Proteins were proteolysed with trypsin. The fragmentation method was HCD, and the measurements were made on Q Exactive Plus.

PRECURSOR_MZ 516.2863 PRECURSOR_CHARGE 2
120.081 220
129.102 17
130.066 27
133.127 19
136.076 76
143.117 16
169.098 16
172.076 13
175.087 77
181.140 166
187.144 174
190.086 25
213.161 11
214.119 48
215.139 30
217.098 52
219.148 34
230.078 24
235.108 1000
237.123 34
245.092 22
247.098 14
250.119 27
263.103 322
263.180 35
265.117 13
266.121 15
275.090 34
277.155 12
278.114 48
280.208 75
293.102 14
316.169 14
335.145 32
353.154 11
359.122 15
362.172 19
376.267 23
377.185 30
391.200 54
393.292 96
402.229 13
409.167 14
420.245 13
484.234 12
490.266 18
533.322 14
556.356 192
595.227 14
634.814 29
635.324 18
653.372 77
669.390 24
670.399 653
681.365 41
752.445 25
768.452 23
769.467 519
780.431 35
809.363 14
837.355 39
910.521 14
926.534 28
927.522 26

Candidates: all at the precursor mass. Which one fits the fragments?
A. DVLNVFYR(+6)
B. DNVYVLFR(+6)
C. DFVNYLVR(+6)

DFVNYLVR(+6), option C. How many b and y ions does each candidate match? 1 for A, 2 for B and 8 for C.

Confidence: very strong, 99%
Fragment annotation:
m/z 120.08: imm F
m/z 136.08: imm Y
m/z 181.14: y1
m/z 213.16: internal LV
m/z 214.12: internal VN
m/z 235.11: a2
m/z 245.09: b2-18
m/z 250.12: internal NY-28
m/z 263.10: b2
m/z 263.18: y2-17
m/z 277.16: internal YL
m/z 278.11: internal NY
m/z 280.21: y2
m/z 362.17: b3
m/z 376.27: y3-17
m/z 377.19: internal VNY
m/z 391.20: internal NYL
m/z 393.29: y3
m/z 490.27: internal VNYL
m/z 556.36: y4
m/z 653.37: y5-17
m/z 670.40: y5
m/z 752.45: y6-17
m/z 769.47: y6